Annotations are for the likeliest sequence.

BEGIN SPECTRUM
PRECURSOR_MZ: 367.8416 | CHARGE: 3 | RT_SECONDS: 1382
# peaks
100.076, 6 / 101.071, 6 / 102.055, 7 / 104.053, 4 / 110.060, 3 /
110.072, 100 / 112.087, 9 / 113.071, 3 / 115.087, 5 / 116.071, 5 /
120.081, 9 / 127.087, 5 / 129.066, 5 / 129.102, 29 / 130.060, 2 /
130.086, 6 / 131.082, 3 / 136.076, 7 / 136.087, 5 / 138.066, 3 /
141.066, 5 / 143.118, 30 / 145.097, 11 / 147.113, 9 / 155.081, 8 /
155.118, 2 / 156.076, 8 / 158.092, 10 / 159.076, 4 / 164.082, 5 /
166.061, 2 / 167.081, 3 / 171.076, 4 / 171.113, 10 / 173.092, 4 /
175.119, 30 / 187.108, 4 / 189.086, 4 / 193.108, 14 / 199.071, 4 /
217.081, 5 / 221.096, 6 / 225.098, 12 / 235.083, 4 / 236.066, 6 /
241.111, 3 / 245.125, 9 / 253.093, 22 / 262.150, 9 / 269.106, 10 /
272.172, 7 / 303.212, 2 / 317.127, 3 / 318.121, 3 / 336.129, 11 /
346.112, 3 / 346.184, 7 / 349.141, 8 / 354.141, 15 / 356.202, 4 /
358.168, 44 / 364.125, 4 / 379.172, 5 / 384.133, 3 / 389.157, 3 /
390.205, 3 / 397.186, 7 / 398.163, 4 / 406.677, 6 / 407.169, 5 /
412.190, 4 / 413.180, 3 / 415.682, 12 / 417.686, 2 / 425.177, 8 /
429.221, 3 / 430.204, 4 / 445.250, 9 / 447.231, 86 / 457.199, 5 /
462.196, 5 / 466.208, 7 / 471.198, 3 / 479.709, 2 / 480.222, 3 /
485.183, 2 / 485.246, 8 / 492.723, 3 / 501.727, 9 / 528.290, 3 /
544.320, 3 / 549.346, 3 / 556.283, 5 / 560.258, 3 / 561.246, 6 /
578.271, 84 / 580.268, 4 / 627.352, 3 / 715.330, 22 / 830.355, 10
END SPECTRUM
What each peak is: 175.119 (y1 +R); 262.150 (y2 +S); 390.205 (y3 +Q); 447.231 (y4 +G); 578.271 (y5 +M); 715.330 (y6 +H); 358.168 (y6++); 830.355 (y7 +D); 415.682 (y7++); 466.208 (y8++ +T); 501.727 (y9++ +A); 171.113 (b2 +VA); 158.092 (y1-NH3); 245.125 (y2-NH3); 429.221 (y4-H2O); 430.204 (y4-NH3); 560.258 (y5-H2O); 561.246 (y5-NH3); 406.677 (y7-H2O++); 407.169 (y7-NH3++); 457.199 (y8-H2O++); 492.723 (y9-H2O++); 143.118 (a2); 145.097 (int AT-CO); 155.081 (int AT-H2O); 173.092 (int AT); 189.086 (int TD-CO); 199.071 (int TD-H2O); 217.081 (int TD); 225.098 (int DH-CO); 241.111 (int HM-CO); 253.093 (int DH); 269.106 (int HM); 317.127 (int MGQ); 336.129 (int TDH-H2O); 354.141 (int TDH); 384.133 (int DHM); 425.177 (int ATDH); 485.183 (int TDHM); 101.071 (immonium Q); 104.053 (immonium M); 110.072 (immonium H); 112.087 (immonium R-NH3)
Proposed peptides:
1. VATDHMGQSR	0.99
Mods: none
Cleavages seen: 9 of 9
Observed mass: 1100.503 Da
Residues the ladder does not order: none

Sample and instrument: The sample under study is from Arabidopsis thaliana. Sample details: genotype: FER-GFP transgenic; treatment: FER-GFP pull-down. Protease for the digest: trypsin. Instrument = Q Exactive Plus; fragmentation = HCD.